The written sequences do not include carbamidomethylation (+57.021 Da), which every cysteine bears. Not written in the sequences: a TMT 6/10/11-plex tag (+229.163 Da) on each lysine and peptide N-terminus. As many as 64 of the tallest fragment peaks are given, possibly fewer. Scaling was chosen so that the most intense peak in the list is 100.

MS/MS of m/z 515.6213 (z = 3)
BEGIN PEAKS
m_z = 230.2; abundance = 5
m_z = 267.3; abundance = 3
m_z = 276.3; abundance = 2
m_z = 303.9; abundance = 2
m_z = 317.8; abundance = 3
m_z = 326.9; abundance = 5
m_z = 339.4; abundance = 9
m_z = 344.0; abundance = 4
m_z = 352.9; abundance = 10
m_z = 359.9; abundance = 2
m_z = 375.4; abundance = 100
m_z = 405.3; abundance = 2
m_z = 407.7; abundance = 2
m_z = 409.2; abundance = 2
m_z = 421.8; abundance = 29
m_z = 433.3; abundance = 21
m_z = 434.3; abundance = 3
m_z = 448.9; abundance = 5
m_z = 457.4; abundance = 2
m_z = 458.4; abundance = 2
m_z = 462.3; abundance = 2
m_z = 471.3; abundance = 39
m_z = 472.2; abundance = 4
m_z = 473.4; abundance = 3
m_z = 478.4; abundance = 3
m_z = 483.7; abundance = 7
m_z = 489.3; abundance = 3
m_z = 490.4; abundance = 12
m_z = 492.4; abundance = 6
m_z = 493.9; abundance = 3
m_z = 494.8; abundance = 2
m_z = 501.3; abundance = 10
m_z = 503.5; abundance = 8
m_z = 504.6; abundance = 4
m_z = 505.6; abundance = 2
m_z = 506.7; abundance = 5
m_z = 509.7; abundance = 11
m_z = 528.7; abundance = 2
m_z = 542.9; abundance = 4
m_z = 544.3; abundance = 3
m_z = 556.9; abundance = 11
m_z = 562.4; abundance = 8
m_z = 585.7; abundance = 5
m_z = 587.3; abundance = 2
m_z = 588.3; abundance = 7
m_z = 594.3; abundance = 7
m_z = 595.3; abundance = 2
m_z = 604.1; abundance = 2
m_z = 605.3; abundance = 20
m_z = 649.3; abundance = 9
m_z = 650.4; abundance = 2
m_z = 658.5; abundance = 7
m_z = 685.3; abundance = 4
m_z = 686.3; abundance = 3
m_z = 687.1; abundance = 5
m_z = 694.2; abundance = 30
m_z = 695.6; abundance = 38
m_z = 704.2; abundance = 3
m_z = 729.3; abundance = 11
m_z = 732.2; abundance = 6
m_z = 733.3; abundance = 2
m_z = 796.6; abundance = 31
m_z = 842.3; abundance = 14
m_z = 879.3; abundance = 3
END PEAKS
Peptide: FRTDFSEGK
Match confidence: 0.99
Other contenders: n/a
Modified residues: only the fixed ones
Theoretical neutral mass: 1543.8400 Da
Error: +1.3 ppm
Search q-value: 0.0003
Precursor neutral mass: 1543.842 Da
Annotation: 375.4 is b4^2; 796.6 is y5; 433.3 is y2; 556.9 is b7^2; 509.7 is prec-H2O^3; 649.3 is y4; 562.4 is y3; 492.4 is b6^2; 448.9 is b5^2; 434.3 is y2 iso1; 650.4 is y4 iso1

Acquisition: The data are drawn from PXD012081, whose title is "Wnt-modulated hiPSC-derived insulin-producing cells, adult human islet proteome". Sample species: Homo sapiens. Experimental condition: run type: fraction series; material: hiPSC-derived pancreatic endocrine cells and adult pancreatic islets (mixed in TMT pool); extract: basic pH reversed-phase peptide fraction. For digestion, trypsin was used. Which instrument and fragmentation? Orbitrap Fusion and CID. MS2 resolution: low (0.5 m/z tolerance).